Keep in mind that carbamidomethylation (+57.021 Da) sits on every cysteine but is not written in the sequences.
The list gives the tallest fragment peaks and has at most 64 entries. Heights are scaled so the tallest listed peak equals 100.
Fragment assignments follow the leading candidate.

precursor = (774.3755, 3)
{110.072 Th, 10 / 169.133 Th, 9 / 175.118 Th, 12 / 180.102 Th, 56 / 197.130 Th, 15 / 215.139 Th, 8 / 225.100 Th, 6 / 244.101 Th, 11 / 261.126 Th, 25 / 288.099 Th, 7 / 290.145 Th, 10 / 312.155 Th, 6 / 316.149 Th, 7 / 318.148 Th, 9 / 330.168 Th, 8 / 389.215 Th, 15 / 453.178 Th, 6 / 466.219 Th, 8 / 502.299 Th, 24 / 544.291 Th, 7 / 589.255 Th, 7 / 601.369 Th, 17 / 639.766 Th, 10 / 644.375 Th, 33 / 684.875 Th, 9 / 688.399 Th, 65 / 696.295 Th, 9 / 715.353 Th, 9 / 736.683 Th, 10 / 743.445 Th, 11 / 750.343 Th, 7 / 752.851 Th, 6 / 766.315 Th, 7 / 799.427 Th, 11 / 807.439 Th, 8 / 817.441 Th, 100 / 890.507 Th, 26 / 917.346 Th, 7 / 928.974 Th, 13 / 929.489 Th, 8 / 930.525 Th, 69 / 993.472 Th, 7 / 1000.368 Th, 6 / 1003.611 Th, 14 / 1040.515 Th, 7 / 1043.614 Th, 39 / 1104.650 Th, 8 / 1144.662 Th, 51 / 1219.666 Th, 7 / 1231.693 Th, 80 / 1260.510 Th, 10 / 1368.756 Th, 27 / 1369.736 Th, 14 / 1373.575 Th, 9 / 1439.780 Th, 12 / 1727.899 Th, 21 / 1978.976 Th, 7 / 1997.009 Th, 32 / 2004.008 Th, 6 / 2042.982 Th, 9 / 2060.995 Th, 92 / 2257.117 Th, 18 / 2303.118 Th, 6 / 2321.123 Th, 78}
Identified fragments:
175.118 y1 +R
290.145 y2 +D
389.215 y3 +V
502.299 y4 +L
601.369 y5 +V
688.399 y6 +S
817.441 y7 +E
930.525 y8 +I
1043.614 y9 +L
1144.662 y10 +T
1231.693 y11 +S
1368.756 y12 +H
684.875 y12²⁺
1439.780 y13 +A
807.439 y15²⁺ +SS
1727.899 y16 +N
928.974 y17²⁺ +E
2060.995 y19 +GM(+15.99)
736.683 y20³⁺ +M(+15.99)
261.126 b2 +LM(+15.99)
318.148 b3 +G
639.766 b12²⁺
696.295 b13²⁺ +L
752.851 b14²⁺ +I
799.427 y7-H2O
993.472 y18-H2O²⁺
1997.009 y19-CH4SO
2042.982 y19-H2O
197.130 b2-CH4SO
1260.510 b12-H2O
1373.575 b13-H2O
2321.123 parent
215.139 TL internal
225.100 HS internal
312.155 IES-H2O internal
316.149 ESV internal
330.168 IES internal
110.072 H immonium
Likeliest peptide: LM(+15.99)GM(+15.99)ENSSAHSTLIESVLVDR
Confidence in the match: high
Competing matches: none close
PTMs: oxidation on M2 and oxidation on M4
Molecular formula: C95H161N27O36S2
Matched intensity: 75%
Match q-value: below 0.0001
Observed mass: 2320.105 Da
Order not shown by the fragments: none

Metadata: Sample from Sus scrofa domesticus. Sample conditions: material: spermatozoa. Cleaved with trypsin. What were the spectra measured on? TripleTOF 5600.